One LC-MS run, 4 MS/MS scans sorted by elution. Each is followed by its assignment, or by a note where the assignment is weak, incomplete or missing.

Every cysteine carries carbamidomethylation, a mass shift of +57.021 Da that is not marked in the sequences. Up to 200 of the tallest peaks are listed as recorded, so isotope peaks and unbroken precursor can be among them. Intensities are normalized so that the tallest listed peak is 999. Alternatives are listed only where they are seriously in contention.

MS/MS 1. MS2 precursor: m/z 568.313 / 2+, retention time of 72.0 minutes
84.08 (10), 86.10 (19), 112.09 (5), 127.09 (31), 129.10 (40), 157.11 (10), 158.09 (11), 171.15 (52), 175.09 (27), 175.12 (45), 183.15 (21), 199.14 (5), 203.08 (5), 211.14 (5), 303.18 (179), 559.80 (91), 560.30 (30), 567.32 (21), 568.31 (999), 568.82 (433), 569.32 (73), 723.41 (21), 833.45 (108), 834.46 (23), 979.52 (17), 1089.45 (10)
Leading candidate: RLYAITDAGR
How sure: fair, 75%
Peak assignments:
immonium L/I: 86.10
immonium R-NH3: 112.09
y1-H2O: 157.11
y1-NH3: 158.09
y1: 175.12
y3: 303.18
p-NH3²⁺: 559.80
p-NH3²⁺ M+1: 560.30
p²⁺: 568.31
p²⁺ M+1: 568.82
p²⁺ M+2: 569.32
b7: 833.45
b7 M+1: 834.46
y9: 979.52

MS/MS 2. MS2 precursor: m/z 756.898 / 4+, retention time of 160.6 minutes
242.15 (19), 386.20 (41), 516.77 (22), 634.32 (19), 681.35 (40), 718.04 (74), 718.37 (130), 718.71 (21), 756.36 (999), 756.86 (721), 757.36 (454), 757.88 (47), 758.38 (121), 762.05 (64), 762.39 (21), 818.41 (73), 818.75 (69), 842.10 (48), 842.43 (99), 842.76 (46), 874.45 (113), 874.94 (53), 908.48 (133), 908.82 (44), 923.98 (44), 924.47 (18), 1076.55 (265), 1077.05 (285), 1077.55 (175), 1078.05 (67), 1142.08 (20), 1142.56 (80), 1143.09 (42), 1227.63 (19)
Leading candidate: unknown

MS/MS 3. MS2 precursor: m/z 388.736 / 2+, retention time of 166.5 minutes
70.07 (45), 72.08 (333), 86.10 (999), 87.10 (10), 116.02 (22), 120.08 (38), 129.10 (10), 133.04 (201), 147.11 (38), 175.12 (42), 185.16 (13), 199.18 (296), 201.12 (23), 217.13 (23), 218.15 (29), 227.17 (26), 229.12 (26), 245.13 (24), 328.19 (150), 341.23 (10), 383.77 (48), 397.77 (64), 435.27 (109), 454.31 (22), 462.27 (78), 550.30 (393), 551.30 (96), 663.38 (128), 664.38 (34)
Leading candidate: KYGIPAK
How sure: speculative, 30%
Peak assignments:
immonium P: 70.07
immonium L/I: 86.10
immonium L/I M+1: 87.10
y1-H2O: 129.10
y1: 147.11
y2-NH3: 201.12
y2: 218.15
b4: 462.27

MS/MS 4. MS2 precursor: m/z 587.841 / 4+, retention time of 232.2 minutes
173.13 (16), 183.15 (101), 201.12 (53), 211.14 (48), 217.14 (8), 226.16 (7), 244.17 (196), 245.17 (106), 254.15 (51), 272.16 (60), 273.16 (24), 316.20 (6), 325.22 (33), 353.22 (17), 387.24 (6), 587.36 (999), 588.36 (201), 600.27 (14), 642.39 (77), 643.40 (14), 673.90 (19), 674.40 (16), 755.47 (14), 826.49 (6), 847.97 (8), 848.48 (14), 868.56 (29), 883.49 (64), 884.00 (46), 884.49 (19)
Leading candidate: no peptide assigned

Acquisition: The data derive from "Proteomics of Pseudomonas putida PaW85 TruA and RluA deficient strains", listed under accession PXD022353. organism=Pseudomonas putida KT2440. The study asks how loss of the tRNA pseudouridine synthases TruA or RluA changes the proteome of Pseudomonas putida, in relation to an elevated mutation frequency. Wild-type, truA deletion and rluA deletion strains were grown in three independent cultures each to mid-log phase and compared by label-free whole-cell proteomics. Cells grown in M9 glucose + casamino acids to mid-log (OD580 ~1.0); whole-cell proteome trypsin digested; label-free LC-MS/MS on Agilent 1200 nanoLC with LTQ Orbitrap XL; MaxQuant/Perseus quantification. The proteins underwent trypsin digestion. The instrument in this experiment was LTQ Orbitrap XL.